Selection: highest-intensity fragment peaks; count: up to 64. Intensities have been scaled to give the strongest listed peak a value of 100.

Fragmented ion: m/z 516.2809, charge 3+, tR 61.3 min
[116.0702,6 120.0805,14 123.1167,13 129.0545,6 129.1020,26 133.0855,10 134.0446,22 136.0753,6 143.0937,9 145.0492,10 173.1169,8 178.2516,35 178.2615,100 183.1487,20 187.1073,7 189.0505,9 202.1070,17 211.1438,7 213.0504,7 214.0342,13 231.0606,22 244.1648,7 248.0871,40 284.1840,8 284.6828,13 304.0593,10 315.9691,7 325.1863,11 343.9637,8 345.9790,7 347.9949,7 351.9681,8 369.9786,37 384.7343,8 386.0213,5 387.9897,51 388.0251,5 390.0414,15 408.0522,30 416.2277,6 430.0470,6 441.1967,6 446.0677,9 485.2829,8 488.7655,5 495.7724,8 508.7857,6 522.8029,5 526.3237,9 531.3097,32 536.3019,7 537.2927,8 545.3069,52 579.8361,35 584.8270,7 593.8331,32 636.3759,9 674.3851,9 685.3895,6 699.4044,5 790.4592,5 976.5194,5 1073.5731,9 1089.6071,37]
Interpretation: KTWKFVEGLPIND [0.99]
Chemical formula: C73H111N17O20
Error: +1.1 ppm
Explained intensity: 28%
Bonds covered: 7 of 12
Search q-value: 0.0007
Organism: Homo sapiens
Neutral mass: 1545.821 Da
Order not shown by the fragments: K1-W3, K4-V6, E7-G8
Interpreted peaks:
y1 +D 134.0446
y2 +N 248.0871
b3 +KTW 416.2277
b6 +KFV 790.4592
b8 +EG 976.5194
b8 2+ 488.7655
b9 +L 1089.6071
b9 2+ 545.3069
b10 2+ +P 593.8331
y2-NH3 231.0606
y4-NH3 441.1967
b9-H2O 2+ 536.3019
b10-H2O 2+ 584.8270
int. PIN 325.1863
immonium F 120.0805

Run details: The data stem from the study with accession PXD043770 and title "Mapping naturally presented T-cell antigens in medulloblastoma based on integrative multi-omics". The sample derives from Homo sapiens. Recorded for this sample: material: brain tumor tissue; clinical group: medulloblastoma; extract: HLA class II immunoprecipitation (Tü39 and L243). The workflow contained no protease digestion step. How were the spectra acquired? On Orbitrap Fusion Lumos, using HCD.